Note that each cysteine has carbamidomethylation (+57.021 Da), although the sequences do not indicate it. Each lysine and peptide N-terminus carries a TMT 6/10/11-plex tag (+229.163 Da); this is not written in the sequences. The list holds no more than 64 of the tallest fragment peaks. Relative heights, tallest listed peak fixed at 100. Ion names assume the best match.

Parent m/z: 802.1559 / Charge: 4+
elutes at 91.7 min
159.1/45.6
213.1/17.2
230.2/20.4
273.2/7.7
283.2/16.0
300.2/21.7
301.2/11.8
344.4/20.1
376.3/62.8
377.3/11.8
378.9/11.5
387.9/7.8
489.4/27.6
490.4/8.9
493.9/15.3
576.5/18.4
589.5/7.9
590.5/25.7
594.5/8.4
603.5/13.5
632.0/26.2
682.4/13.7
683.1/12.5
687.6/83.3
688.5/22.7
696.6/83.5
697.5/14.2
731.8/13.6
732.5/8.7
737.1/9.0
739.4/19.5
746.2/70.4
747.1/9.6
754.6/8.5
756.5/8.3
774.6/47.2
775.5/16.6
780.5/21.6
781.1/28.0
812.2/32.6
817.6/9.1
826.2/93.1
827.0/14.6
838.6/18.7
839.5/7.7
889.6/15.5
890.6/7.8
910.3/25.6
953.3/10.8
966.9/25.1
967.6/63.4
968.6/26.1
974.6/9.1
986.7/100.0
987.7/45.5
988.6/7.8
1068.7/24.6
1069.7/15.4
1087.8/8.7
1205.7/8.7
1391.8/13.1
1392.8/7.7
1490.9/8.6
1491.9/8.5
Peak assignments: 159.1 [immonium W]; 273.2 [a1]; 344.4 [y4^2]; 376.3 [y1]; 377.3 [y1 13C]; 387.9 [y5^2]; 489.4 [y2]; 490.4 [y2 13C]; 493.9 [y7^2]; 576.5 [b3]; 590.5 [y3]; 603.5 [b8^2]; 632.0 [b9^2]; 687.6 [y4]; 688.5 [y4 13C]; 696.6 [b10^2]; 739.4 [b4]; 746.2 [b11^2]; 756.5 [y5-H2O]; 774.6 [y5]; 775.5 [y5 13C]; 826.2 [b12^2]; 838.6 [b5]; 839.5 [b5 13C]; 889.6 [y6]; 890.6 [y6 13C]; 910.3 [b14^2]; 966.9 [b15^2]; 967.6 [b6]; 986.7 [y7]; 987.7 [y7 13C]; 1068.7 [b7]; 1087.8 [y8]; 1205.7 [b8]; 1391.8 [b10]; 1392.8 [b10 13C]; 1490.9 [b11]; 1491.9 [b11 13C]
Suggested sequence: AFQYVETHGEVCPANWTPDSPTIK - secure, 99%
PTMs: only the fixed ones
Calculated monoisotopic mass: 3204.5956 Da
Mass error: -0.3 ppm
Intensity explained: 75%
Bonds covered: 20 of 23
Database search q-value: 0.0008
Protein's organism: Homo sapiens
Neutral mass: 3204.594 Da

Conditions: The analysed material came from Homo sapiens. Protease for the digest: trypsin. For these measurements the instrument was Orbitrap Fusion and fragmentation was done by HCD. Low-resolution MS/MS; allow 0.5 m/z on fragment masses.